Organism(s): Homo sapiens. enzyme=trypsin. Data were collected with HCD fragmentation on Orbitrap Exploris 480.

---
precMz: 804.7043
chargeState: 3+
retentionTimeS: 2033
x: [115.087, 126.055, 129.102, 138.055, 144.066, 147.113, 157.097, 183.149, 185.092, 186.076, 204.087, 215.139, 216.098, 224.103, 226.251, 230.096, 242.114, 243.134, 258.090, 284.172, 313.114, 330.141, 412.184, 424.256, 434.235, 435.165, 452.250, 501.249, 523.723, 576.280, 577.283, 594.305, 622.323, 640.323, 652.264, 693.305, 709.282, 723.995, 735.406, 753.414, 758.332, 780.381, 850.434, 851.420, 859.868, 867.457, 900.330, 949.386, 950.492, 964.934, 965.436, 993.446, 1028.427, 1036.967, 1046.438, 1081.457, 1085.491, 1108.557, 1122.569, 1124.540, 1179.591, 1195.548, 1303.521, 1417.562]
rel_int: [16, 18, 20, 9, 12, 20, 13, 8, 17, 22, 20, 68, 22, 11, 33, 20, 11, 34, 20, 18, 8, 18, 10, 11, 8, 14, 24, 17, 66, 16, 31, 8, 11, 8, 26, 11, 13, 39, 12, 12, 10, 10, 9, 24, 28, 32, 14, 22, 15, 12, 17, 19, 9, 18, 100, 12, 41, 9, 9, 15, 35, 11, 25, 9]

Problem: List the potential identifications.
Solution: LEPSGPISTINPC[+57.0215]PPC[+57.0215]KEC[+47.9847]HK (90%)

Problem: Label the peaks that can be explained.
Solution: {"y1-H2O": 129.102, "y1": 147.113, "internal PS-CO": 157.097, "internal PS": 185.092, "a2": 215.139, "internal PSG-H2O": 224.103, "internal PC[+57.0215]-CO": 230.096, "internal PSG": 242.114, "b2": 243.134, "internal PC[+57.0215]": 258.090, "y2": 284.172, "y3": 435.165, "internal PSGPI": 452.250, "y8 2+": 523.723, "y10 2+": 652.264, "y11 2+": 709.282, "y19 3+": 723.995, "y14 2+": 859.868, "y7": 949.386, "y16 2+": 964.934, "y16 2+ 13C": 965.436, "y17 2+": 993.446, "y8-H2O": 1028.427, "y18 2+": 1036.967, "y8": 1046.438, "y19 2+": 1085.491, "y10": 1303.521, "y11": 1417.562}